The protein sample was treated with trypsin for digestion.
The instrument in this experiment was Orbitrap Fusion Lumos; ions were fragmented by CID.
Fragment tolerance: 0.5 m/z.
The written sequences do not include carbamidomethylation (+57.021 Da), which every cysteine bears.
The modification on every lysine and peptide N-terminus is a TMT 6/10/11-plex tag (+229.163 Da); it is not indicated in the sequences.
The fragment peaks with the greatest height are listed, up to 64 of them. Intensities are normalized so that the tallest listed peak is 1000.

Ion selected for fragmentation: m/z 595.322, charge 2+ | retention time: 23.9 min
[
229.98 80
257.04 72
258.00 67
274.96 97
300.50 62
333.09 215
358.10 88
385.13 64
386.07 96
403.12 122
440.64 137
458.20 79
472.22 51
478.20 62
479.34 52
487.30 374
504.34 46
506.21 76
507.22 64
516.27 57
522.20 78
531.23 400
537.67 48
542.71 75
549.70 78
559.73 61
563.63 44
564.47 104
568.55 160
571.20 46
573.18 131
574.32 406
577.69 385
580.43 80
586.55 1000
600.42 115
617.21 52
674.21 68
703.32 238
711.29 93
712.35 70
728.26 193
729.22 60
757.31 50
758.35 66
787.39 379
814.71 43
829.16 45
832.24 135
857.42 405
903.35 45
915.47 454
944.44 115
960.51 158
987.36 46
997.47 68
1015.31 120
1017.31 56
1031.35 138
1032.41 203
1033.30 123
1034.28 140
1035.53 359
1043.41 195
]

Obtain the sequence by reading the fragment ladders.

Neutral mass 1188.629 Da (precursor m/z 595.322, 2+).

y series (read from the C-terminus; start 19.018, water plus a proton):
y? 333.09: +314.07 = maybe Q + W; order not shown
y? 703.32: +370.23 = a gap of unknown composition
y? 832.24: +128.92 = E
y? 903.35: +71.11 = A
What remains between the final y ion and the whole peptide (MH+)? 286.29 = G with the terminal +229.16

b series (read from the N-terminus; start 1.007, a proton):
b? 358.10: +357.09 = maybe Q, or A + G, after taking off the terminal +229.16; order not shown
b? 487.30: +129.20 = E
b? 600.42: +113.12 = L/I
b? 728.26: +127.84 = Q
b? 857.42: +129.16 = E
b? 944.44: +87.02 = S
b? 1015.31: +70.87 = A
From the final b ion to the full peptide (MH+, water subtracted): 156.32 = R

Matched to GAELQESAR, 1188.630 Da calc. These steps cannot tell L from I.

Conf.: 99%
Ions assigned: precursor-H2O 2+ (586.55), b6 (857.42), b3 (487.30), y6 (703.32), y3 (333.09), b5 (728.26), y7 (832.24), y5-NH3 (573.18), b8 (1015.31), b7 (944.44), b4 (600.42), b5-NH3 (711.29), b2 (358.10), b8-H2O (997.47), b5 iso1 (729.22), y8 (903.35)